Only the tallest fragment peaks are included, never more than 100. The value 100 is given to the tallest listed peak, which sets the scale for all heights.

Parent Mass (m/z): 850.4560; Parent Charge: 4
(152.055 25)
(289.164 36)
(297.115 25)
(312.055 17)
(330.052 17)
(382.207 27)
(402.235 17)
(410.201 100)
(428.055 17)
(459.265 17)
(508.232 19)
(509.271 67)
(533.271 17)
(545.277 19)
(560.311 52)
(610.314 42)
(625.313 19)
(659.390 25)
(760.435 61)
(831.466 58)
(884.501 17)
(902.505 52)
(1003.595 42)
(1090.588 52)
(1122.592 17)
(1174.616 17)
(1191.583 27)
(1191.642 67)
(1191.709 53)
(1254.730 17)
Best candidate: GRLQVDAGGTATNVTLKQGGALVTSTAATVTGINR
ID confidence: probable, 90%
Runners-up: nothing close
Monoisotopic mass: 3397.8277 Da
Mass error: -9.7 ppm
Intensity explained: 44%
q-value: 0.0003
Precursor neutral mass: 3397.795 Da
Residues the ladder does not order: G1-V23, S25-T26, G32-I33, N34-R35
Fragment ions:
289.164  y2
459.265  y4
560.311  y5
659.390  y6
760.435  y7
831.466  y8
902.505  y9
1090.588  y11
1191.642  y12
884.501  y9-18
1174.616  y12-17

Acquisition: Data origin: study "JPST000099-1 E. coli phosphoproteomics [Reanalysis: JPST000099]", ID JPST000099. The material is from Escherichia coli. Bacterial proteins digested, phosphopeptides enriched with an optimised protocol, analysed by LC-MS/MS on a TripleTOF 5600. Sample conditions: extract: phosphopeptide enrichment. The proteins had been digested by trypsin. Instrument of acquisition: TripleTOF 5600.